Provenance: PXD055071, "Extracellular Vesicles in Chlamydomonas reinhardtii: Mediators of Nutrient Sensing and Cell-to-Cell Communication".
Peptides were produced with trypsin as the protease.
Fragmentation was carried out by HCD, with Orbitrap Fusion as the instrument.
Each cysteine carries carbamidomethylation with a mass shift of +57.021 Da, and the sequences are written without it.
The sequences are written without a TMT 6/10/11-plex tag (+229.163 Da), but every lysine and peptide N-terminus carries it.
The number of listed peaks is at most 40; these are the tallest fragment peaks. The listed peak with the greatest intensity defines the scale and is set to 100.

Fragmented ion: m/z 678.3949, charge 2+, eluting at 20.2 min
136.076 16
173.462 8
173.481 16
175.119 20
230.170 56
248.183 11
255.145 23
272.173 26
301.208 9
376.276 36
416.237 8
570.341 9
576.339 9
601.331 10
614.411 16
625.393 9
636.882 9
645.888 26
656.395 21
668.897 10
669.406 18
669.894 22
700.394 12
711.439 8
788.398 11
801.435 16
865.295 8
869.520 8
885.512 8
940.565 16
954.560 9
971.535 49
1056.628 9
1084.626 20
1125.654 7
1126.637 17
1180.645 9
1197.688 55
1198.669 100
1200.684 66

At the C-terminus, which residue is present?
The residue is arginine (R).

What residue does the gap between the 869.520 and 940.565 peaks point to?
The observed gap, 71.045, agrees with the residue mass of alanine (A), 71.037.

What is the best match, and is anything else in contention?
  GEANVTLGIPR	high

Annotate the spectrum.
175.119 y1, 230.170 whole tag, 255.145 y2-NH3, 272.173 y2, 416.237 b2, 669.406 prec-H2O²⁺, 669.894 prec-NH3²⁺, 700.394 b5, 801.435 b6, 869.520 y8, 940.565 y9, 971.535 b8, 1056.628 a9, 1084.626 b9

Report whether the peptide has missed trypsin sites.
None present.

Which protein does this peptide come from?
DNA-directed RNA polymerase subunit (CHLRE_12g529600v5, A0A2K3D4R2), residues 1441 to 1451.